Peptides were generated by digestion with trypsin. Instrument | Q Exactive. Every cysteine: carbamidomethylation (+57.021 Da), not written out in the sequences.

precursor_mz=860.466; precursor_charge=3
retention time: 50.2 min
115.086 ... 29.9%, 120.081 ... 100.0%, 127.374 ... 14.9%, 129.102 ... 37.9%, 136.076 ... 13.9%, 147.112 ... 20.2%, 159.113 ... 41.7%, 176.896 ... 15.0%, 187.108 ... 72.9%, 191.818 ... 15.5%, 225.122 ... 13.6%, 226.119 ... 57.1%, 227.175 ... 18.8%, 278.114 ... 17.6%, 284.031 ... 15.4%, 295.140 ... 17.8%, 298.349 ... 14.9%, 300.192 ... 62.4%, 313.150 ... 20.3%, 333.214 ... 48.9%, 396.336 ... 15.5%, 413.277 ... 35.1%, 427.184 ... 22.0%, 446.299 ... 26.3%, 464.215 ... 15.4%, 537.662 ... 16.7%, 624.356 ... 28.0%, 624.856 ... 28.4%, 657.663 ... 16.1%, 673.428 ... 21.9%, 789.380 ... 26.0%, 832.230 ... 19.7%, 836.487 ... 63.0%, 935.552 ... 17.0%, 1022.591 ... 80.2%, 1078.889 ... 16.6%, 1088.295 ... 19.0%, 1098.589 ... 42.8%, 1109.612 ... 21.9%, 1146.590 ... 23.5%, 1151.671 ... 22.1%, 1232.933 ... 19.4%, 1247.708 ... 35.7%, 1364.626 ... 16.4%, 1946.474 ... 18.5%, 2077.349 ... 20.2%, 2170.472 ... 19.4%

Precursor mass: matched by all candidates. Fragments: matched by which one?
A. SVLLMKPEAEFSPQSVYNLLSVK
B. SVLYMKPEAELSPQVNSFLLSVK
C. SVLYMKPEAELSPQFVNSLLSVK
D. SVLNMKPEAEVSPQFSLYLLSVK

(A)
Matches (b and y ions) = 13 for A, 5 for B, 5 for C and 5 for D.

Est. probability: 99%
Interpreted peaks:
120.08  imm. F
129.10  y_1-H2O
136.08  imm. Y
147.11  y_1
159.11  a_2
187.11  b_2
226.12  PQ internal
227.18  LL internal
278.11  YN internal
295.14  SPQ-H2O internal
300.19  b_3
313.15  SPQ internal
333.21  y_3
413.28  b_4
427.18  PEAE internal
446.30  y_4
464.22  SVYN internal
624.36  y_11++
624.86  y_11++ isotope
673.43  y_6
836.49  y_7
935.55  y_8
1022.59  y_9
1098.59  b_10
1247.71  y_11